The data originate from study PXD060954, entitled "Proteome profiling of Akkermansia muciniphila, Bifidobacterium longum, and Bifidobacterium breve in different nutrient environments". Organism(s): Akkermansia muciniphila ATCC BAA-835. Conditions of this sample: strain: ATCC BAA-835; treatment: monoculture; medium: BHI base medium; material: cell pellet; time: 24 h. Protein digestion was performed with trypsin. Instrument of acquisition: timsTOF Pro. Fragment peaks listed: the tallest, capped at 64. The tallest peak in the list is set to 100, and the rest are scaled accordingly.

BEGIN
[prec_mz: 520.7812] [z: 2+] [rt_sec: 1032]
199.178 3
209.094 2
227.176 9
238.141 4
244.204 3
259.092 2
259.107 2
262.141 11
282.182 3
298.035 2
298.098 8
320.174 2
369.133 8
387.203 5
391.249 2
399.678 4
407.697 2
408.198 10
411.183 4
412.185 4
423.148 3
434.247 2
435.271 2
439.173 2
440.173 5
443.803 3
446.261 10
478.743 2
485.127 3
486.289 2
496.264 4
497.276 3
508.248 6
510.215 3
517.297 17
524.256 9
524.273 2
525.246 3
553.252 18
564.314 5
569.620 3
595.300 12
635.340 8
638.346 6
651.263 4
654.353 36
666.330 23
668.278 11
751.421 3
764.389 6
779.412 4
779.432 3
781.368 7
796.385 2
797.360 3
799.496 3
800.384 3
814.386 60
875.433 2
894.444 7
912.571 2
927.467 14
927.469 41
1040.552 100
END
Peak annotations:
a2: 199.178
b2: 227.176
y2: 262.141
internal C[+57.0215]H: 298.098
internal C[+57.0215]HA: 369.133
b3: 387.203
y7^2: 407.697
internal LC[+57.0215]H: 411.183
internal C[+57.0215]HAA: 440.173
y4: 446.261
y5: 517.297
b4: 524.273
b5: 595.300
a6: 638.346
y6: 654.353
b6: 666.330
b7: 779.432
y7-H2O: 796.385
y7-NH3: 797.360
y7: 814.386
b8: 894.444
y8: 927.469
prec: 1040.552
Best hit: ILC[+57.0215]HAAIDK
Certainty: 99%
Modifications: carbamidomethylation on C3
Chemical formula: C45H77N13O13S
Precursor error: -0.6 ppm
Cleavages seen: 8 of 8
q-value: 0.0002
Protein's organism: Akkermansia muciniphila
Measured neutral mass: 1039.548 Da
Stretches of unproven order: none